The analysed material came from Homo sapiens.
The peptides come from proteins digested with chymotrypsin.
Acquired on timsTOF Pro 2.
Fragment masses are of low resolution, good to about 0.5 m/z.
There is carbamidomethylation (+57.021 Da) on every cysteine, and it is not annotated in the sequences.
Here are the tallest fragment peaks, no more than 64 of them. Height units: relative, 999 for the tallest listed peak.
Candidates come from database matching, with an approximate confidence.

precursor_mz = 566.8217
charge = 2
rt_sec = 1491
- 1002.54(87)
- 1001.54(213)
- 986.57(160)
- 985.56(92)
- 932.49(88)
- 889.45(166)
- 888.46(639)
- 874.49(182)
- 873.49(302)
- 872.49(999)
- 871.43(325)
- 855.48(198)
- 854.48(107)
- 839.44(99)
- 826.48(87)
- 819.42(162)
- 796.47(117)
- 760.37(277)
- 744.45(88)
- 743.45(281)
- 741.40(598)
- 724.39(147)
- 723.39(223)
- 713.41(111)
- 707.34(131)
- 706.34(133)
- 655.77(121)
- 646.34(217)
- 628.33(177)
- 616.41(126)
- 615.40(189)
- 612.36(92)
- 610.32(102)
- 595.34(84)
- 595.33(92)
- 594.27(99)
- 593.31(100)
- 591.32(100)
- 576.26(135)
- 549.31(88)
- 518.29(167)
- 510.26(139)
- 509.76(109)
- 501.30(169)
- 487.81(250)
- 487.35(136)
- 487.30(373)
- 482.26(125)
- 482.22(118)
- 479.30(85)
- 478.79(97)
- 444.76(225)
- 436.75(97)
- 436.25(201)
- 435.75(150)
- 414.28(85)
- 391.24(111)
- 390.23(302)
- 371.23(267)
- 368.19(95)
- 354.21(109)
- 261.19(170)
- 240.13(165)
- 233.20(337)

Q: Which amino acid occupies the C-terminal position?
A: Leucine or isoleucine [L/I].

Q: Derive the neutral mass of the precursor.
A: Taking the proton mass 1.00728 off the m/z and then multiplying by 2 gives 1131.629 Da.

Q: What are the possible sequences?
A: FLEQQNKIL
Probability: 90%
Alternatives: FLEQQNKLL (confidence 10%)

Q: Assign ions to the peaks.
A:
m/z 487.30: y4
m/z 615.40: y5
m/z 743.45: y6
m/z 872.49: y7
m/z 985.56: y8
m/z 261.19: b2
m/z 390.23: b3
m/z 518.29: b4
m/z 646.34: b5
m/z 760.37: b6
m/z 888.46: b7
m/z 1001.54: b8
m/z 854.48: y7-H2O
m/z 855.48: y7-NH3
m/z 628.33: b5-H2O
m/z 871.43: b7-NH3
m/z 233.20: a2
m/z 501.30: b4-NH3 or b8++
m/z 391.24: b3 13C
m/z 744.45: y6 13C
m/z 873.49: y7 13C
m/z 889.45: b7 13C
m/z 1002.54: b8 13C

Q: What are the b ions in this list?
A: b2, b3, b4, b5, b6, b7 and b8.

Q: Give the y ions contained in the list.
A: y4, y5, y6, y7 and y8.